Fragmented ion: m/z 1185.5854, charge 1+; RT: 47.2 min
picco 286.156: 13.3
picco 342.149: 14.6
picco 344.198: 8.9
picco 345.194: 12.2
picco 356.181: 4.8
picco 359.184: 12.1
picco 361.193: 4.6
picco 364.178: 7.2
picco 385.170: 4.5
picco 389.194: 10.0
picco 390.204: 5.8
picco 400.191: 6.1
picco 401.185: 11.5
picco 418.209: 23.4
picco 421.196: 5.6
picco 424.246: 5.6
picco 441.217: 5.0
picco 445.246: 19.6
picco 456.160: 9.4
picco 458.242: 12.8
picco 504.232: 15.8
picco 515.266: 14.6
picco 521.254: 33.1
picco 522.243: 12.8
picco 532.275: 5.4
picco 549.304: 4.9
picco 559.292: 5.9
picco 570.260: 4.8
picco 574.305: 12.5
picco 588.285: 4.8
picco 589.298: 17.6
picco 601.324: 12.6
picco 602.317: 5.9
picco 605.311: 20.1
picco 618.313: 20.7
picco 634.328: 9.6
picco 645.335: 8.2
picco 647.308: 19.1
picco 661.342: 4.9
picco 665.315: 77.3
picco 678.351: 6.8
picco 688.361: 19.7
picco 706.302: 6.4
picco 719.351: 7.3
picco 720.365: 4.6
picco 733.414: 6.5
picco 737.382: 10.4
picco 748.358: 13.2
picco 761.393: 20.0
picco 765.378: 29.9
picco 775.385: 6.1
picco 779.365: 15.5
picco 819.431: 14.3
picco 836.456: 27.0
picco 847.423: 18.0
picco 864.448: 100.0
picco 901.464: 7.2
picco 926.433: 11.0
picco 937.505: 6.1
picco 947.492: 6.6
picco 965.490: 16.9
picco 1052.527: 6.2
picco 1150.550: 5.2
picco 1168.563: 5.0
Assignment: MKFNPFVTSD (confident)
Formula: C54H80N12O16S | Precursor mass error: +20.7 ppm | Matched intensity: 53% | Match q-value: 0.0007
Peak assignments: 421.20 y4 | 665.32 y6 +PF | 779.37 y7 +N | 926.43 y8 +F | 521.25 b4 | 618.31 b5 +P | 765.38 b6 +F | 864.45 b7 +V | 965.49 b8 +T | 1052.53 b9 +S | 647.31 y6-18 | 748.36 b6-17 | 847.42 b7-17 | 947.49 b8-18 | 737.38 a6 | 836.46 a7 | 937.51 a8 | 1168.56 parent-17 | 344.20 internal-PFV | 445.25 internal-PFVT | 458.24 internal-NPFV | 532.28 internal-PFVTS

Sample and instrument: The specimen is from Homo sapiens. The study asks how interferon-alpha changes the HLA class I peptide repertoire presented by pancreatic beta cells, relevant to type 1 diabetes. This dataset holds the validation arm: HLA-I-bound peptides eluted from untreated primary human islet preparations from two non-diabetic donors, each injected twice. Sample details: material: pancreatic islets; clinical group: non-diabetic donor; treatment: none (untreated); extract: HLA class I-bound peptides (W6/32 immunoprecipitation). No protease digestion was performed before the peptides were measured. These spectra were measured on timsTOF SCP.